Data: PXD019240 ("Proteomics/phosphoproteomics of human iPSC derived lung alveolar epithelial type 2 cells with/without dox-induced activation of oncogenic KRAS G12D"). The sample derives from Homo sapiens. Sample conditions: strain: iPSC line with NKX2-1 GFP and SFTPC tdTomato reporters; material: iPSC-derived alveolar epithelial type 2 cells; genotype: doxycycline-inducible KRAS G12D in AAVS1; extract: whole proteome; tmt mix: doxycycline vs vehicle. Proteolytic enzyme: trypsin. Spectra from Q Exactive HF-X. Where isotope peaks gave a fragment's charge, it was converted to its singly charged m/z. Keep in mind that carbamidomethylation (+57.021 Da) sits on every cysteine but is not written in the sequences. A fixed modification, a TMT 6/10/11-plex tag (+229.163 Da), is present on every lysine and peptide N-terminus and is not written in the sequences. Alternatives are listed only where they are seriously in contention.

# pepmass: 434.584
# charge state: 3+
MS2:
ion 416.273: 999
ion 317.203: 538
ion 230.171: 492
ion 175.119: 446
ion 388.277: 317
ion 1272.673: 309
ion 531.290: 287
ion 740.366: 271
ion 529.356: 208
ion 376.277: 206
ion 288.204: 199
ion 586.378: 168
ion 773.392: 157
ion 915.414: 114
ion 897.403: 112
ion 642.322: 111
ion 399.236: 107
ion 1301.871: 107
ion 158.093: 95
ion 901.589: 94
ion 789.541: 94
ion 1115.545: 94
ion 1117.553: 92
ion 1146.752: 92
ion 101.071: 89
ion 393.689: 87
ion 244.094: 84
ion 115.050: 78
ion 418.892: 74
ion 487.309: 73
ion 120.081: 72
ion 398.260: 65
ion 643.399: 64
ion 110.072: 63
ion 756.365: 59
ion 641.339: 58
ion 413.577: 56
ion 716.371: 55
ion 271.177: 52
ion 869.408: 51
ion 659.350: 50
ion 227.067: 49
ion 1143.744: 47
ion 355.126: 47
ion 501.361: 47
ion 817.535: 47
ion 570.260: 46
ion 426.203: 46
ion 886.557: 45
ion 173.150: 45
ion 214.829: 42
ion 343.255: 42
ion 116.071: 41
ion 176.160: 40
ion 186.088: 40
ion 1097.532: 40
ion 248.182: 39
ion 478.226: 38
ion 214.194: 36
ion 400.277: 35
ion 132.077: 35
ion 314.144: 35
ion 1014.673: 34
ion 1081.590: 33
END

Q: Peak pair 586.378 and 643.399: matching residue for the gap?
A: Here the gap is 57.021, a match for glycine (G) with its residue mass of 57.021.

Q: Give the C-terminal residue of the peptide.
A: Arginine, i.e. R.

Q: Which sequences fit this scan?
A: SVLGGQDQLR
P(correct): 99%

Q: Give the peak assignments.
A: 416.27 b2 | 317.20 b1 | 230.17 intact tag | 175.12 y1 | 388.28 a2 | 531.29 y4 | 529.36 b3 | 288.20 y2 | 586.38 b4 | 773.39 y7 | 642.32 y5-NH3 | 399.24 y3-NH3 | 158.09 y1-NH3 | 101.07 imm Q | 244.09 int(QD) | 115.05 int(GG) | 398.26 b2-H2O | 643.40 b5 | 756.37 y7-NH3 | 641.34 y5-H2O | 716.37 y6 | 271.18 y2-NH3 | 659.35 y5 | 501.36 a3 | 186.09 int(GQ)

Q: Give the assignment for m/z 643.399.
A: The signal at m/z 643.399 is annotated b5: the first 5 residues (SVLGG), charge 1+.

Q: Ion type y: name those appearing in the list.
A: y1, y2, y4, y5, y6 and y7.

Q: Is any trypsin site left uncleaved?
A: Zero missed sites.

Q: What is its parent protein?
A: WD repeat-containing protein 18 (WDR18, Q9BV38), residues 390 to 399.